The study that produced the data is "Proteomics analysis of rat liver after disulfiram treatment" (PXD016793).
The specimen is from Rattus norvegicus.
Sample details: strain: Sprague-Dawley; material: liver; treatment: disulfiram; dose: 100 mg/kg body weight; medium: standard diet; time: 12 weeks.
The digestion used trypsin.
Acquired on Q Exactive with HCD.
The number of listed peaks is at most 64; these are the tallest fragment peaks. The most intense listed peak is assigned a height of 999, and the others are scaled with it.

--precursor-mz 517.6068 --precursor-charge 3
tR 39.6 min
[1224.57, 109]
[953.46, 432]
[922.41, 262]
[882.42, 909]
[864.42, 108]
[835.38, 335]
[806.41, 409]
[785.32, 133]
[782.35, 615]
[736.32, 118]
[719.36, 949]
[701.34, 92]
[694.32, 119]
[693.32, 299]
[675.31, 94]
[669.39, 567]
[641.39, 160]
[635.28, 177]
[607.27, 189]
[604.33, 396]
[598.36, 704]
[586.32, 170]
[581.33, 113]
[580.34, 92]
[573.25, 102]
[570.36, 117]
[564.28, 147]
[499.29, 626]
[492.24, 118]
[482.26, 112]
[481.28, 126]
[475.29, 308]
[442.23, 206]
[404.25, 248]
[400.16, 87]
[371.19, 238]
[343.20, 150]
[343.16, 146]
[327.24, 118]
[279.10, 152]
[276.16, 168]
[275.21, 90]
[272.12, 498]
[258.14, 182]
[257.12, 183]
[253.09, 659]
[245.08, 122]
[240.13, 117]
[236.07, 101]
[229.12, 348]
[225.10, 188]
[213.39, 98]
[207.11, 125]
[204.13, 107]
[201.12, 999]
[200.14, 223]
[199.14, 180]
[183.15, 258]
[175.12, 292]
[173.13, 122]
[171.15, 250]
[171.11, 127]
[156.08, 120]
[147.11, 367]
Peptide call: KVVGDVAYDEAKEK, very high, 99%
Modifications: none
Elemental formula: C68H111N17O24
Precursor mass error: -0.1 ppm
Matched intensity: 54%
Cleavages seen: 10 of 13
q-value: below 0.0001
Source protein: C-1-tetrahydrofolate synthase, cytoplasmic (Mthfd1, P27653)
Taxon: Rattus norvegicus
Precursor neutral mass: 1549.799 Da
Fragment annotation:
m/z 719.36: y6
m/z 882.42: y7
m/z 598.36: b6
m/z 499.29: b5
m/z 669.39: b7
m/z 272.12: int. VGD
m/z 953.46: y8
m/z 604.33: y5
m/z 147.11: y1
m/z 475.29: y4
m/z 171.15: int. VV-CO
m/z 404.25: y3
m/z 371.19: int. VVGD
m/z 200.14: int. AK
m/z 258.14: y2-H2O
m/z 199.14: int. VV
m/z 586.32: y5-H2O
m/z 276.16: y2
m/z 279.10: int. YD
m/z 343.16: int. GDVA
m/z 171.11: int. VA
m/z 481.28: b5-H2O
m/z 245.08: int. DE
m/z 327.24: b3
m/z 570.36: a6
m/z 581.33: b6-NH3
m/z 482.26: b5-NH3
m/z 1224.57: y11
m/z 864.42: y7-H2O
m/z 701.34: y6-H2O
m/z 580.34: b6-H2O
Apparently also in the isolation window: LSDLDSETR/2 at m/z 518.25, with y1 175.12, b2 201.12, y4 492.24, y5 607.27, y7 835.38, y8 922.41